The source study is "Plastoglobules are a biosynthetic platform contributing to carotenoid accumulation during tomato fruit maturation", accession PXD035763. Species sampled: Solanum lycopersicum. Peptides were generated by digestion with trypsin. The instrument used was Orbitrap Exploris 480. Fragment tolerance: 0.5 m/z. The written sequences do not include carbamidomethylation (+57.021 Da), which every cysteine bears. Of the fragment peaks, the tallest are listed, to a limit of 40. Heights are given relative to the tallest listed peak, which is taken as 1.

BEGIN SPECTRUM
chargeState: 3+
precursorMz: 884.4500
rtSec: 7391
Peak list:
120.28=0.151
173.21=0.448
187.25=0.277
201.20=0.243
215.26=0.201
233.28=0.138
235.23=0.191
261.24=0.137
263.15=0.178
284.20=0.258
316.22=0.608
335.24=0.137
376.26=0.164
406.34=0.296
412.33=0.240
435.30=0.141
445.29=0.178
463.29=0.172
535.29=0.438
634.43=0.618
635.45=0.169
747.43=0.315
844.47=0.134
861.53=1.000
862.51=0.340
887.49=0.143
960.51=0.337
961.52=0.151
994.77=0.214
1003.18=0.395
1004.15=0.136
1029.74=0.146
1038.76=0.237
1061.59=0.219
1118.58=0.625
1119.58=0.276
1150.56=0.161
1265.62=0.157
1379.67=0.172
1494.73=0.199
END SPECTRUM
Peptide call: SLDFLAPWKVDNFGTVNLVEACR (confidence 99%)
Chemical formula: C120H183N31O35S
Monoisotopic mass: 2650.3214 Da
Precursor error: +2.6 ppm
Explained intensity: 74%
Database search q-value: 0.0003
Protein: NAD(P)-binding domain-containing protein (LOC101268541, A0A3Q7FNK6)
Protein positions: 139-161
Taxon: Solanum lycopersicum
Explained peaks:
y2 335.24
y3 406.34
y4 535.29
y5 634.43
y6 747.43
y8 960.51
y9 1061.59
y10 1118.58
y11 1265.62
y12 1379.67
y13 1494.73
y17 2+ 1003.18
y18 2+ 1038.76
b2 201.20
b3 316.22
b4 463.29
y7-NH3 844.47
y18-H2O 2+ 1029.74
b4-H2O 445.29
a2 173.21
a4 435.30
y7 or y15 2+ 861.53
Imm-F 120.28
y5 isotope 635.45
y8 isotope 961.52
y10 isotope 1119.58